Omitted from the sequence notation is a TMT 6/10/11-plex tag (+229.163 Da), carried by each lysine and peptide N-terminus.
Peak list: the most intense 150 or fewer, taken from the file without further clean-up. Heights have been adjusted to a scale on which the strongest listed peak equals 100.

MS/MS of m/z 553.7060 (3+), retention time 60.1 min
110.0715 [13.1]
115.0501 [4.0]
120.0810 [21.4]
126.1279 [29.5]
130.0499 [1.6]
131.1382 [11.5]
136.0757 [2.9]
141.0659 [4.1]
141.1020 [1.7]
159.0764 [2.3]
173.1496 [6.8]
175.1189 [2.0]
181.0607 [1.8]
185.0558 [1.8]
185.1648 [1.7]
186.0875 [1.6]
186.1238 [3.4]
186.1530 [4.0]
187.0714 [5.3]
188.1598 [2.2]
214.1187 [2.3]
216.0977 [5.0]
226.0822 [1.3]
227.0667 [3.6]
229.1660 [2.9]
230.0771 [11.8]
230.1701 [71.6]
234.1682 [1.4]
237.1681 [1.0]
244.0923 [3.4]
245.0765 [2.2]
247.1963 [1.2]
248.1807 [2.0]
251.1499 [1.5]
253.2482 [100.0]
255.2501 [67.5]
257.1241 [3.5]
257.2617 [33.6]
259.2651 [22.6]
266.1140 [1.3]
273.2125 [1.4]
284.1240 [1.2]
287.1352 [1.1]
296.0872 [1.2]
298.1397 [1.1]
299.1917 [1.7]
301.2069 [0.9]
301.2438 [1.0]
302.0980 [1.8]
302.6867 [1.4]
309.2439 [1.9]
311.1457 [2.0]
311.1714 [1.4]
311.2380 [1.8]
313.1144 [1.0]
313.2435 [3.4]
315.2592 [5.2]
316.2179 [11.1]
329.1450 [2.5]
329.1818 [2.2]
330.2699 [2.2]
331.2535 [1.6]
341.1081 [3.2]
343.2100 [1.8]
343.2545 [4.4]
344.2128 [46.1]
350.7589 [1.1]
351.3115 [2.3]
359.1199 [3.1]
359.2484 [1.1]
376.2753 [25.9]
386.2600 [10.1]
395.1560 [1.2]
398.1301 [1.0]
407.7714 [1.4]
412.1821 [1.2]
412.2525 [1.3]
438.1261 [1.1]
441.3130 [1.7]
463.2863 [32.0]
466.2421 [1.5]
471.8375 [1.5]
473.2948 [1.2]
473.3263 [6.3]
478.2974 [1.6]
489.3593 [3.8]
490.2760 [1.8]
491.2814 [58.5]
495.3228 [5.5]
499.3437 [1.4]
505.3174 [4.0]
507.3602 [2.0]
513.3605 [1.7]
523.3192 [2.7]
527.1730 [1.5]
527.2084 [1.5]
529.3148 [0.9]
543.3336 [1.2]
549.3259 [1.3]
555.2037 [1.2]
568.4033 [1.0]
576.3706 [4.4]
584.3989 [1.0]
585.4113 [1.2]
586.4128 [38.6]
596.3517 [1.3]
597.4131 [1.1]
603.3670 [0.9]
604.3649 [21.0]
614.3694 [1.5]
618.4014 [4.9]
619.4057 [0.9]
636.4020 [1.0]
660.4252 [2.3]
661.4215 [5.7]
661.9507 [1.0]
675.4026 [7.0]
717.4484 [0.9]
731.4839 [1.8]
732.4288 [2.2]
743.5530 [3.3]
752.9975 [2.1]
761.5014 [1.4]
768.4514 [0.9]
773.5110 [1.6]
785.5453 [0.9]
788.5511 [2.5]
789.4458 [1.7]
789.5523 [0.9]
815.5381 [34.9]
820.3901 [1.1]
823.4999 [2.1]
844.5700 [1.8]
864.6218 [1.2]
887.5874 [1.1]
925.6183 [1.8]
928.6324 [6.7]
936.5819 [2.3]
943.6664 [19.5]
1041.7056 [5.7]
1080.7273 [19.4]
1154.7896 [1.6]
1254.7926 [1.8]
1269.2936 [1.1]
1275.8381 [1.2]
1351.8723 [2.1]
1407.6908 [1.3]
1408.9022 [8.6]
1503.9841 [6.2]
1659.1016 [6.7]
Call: LKDIILEK - fairly confident
PTMs: only the fixed ones
Bond coverage: 7 of 7
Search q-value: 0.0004
Measured neutral mass: 1658.096 Da
Peak identities:
230.1701	tag ion
815.5381	b3
126.1279	tag reporter
376.2753	y1
131.1382	tag reporter
1659.1016	precursor
1041.7056	b5
315.2592	a1
618.4014	y3
343.2545	b1
505.3174	y2
731.4839	y4
844.5700	y5
1154.7896	b6
359.2484	y1-NH3
350.7589	b2(2+)
619.4057	y3 13C

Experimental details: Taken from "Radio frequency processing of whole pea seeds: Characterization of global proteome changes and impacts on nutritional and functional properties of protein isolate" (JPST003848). The origin of the sample is Lathyrus oleraceus subsp. oleraceus. Experimental condition: material: seed protein isolate. Digestion enzyme: trypsin. Instrument = Q Exactive.